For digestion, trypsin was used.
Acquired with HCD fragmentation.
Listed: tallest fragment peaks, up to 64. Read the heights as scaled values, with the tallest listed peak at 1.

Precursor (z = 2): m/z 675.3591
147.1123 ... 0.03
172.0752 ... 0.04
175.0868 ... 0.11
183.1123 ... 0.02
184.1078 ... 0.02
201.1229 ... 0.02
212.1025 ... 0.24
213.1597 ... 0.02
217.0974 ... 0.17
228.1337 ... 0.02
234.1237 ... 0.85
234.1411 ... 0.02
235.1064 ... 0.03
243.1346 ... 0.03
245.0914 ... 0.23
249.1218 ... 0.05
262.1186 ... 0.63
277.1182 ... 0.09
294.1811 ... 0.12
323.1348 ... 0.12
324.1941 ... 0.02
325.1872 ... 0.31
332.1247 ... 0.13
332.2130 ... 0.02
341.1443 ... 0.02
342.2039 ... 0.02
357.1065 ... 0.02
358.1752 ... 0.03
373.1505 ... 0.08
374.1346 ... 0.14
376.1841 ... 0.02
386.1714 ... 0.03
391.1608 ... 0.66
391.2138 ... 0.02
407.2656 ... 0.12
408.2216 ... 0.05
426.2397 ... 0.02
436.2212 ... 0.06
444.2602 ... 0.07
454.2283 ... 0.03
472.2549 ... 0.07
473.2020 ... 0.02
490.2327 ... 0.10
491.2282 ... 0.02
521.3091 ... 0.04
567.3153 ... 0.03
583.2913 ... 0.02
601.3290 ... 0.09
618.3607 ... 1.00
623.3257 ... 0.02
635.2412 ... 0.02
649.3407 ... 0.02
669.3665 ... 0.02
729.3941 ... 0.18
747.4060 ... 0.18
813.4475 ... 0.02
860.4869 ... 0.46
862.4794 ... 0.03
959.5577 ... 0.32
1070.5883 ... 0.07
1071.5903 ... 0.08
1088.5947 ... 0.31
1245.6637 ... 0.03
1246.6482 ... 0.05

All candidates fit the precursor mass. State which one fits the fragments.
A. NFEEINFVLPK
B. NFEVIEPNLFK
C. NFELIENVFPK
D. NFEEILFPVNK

B, which is NFEVIEPNLFK. The number of matched b and y ions is 5 for A, 12 for B, 5 for C and 5 for D.

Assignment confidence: very high
Matched peaks:
- y5, 618.3607
- a2, 234.1237
- b3, 391.1608
- b2, 262.1186
- y7, 860.4869
- y8, 959.5577
- int(PNL), 325.1872
- y9, 1088.5947
- int(PN), 212.1025
- b2-NH3, 245.0914
- y6-H2O, 729.3941
- y6, 747.4060
- b3-NH3, 374.1346
- y3, 407.2656
- y2, 294.1811
- int(EPN-H2O), 323.1348
- b4, 490.2327
- int(FE), 277.1182
- y5-NH3, 601.3290
- y9-H2O iso1, 1071.5903
- b3-H2O, 373.1505
- y9-H2O, 1070.5883
- int(PNLF), 472.2549
- int(FE-CO), 249.1218
- y4, 521.3091
- int(IEPN), 454.2283
- int(FEV-H2O), 358.1752
- y1, 147.1123
- int(IE), 243.1346
- int(EVI), 342.2039
- int(EVI-H2O), 324.1941
- b4-NH3, 473.2020
- int(FEV), 376.1841
- int(NL), 228.1337
- int(EPN), 341.1443
- int(PN-CO), 184.1078
- int(VI), 213.1597